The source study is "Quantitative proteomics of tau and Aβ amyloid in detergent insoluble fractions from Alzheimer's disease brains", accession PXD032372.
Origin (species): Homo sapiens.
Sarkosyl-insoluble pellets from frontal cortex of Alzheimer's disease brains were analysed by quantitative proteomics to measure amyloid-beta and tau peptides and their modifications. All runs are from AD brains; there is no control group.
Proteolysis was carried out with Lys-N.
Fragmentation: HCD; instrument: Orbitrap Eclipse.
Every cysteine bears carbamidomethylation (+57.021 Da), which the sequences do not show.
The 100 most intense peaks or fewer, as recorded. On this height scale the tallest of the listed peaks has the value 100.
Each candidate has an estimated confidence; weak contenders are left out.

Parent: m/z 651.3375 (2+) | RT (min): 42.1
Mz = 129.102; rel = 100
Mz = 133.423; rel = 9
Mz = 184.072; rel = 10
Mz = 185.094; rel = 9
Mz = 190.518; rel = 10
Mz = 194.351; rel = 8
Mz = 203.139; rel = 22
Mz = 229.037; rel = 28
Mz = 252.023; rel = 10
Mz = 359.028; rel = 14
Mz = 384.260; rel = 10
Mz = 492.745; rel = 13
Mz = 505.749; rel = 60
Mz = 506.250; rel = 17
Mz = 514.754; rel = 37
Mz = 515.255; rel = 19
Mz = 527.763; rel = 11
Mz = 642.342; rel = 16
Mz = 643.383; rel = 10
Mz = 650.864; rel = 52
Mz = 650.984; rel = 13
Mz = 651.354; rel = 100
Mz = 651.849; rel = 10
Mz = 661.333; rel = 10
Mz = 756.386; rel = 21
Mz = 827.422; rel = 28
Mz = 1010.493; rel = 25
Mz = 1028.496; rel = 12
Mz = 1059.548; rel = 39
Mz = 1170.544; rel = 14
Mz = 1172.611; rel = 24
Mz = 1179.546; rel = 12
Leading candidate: KGVVDEQANSAAL
Confidence: 90%
Modified residues: none; Calculated monoisotopic mass: 1300.6623 Da; Precursor mass error: -1.4 ppm; Observed mass: 1300.660 Da; Order not shown by the fragments: K1-V4, D5-Q7, N9-S10, A12-L13
Ion assignments:
y2	203.139
b4	384.260
b10-H2O++	505.749
b10-H2O++ iso1	506.250
b10++	514.754
b10++ iso1	515.255
b7	756.386
b8	827.422
b10-H2O	1010.493
b10	1028.496